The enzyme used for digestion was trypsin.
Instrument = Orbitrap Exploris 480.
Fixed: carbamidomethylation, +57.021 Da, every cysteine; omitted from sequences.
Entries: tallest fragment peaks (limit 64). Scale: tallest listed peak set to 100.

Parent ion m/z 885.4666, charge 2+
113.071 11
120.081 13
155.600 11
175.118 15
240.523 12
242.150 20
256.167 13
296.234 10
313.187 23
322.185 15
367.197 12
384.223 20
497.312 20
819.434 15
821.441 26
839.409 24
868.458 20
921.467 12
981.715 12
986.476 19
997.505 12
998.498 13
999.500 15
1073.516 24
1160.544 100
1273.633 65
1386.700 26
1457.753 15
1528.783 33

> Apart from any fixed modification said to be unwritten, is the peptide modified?
Modifications to report: none.

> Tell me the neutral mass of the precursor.
1768.919 Da, from (m/z − 1.00728) × 2.

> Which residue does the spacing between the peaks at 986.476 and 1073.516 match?
The gap amounts to 87.040; the matching residue is serine (S) at residue mass 87.032.

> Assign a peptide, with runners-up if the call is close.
{"LQAALISSFGSLMEFR": 0.99}

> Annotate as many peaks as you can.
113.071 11 unassigned
120.081 13 imm(F)
155.600 11 unassigned
175.118 15 y1
240.523 12 unassigned
242.150 20 b2
256.167 13 internal AAL
296.234 10 unassigned
313.187 23 b3
322.185 15 y2
367.197 12 b4-17
384.223 20 b4
497.312 20 b5
819.434 15 unassigned
821.441 26 unassigned
839.409 24 y7
868.458 20 unassigned
921.467 12 unassigned
981.715 12 unassigned
986.476 19 y8
997.505 12 unassigned
998.498 13 unassigned
999.500 15 unassigned
1073.516 24 y9
1160.544 100 y10
1273.633 65 y11
1386.700 26 y12
1457.753 15 y13
1528.783 33 y14

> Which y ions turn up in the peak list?
y1, y2, y7, y8, y9, y10, y11, y12, y13 and y14.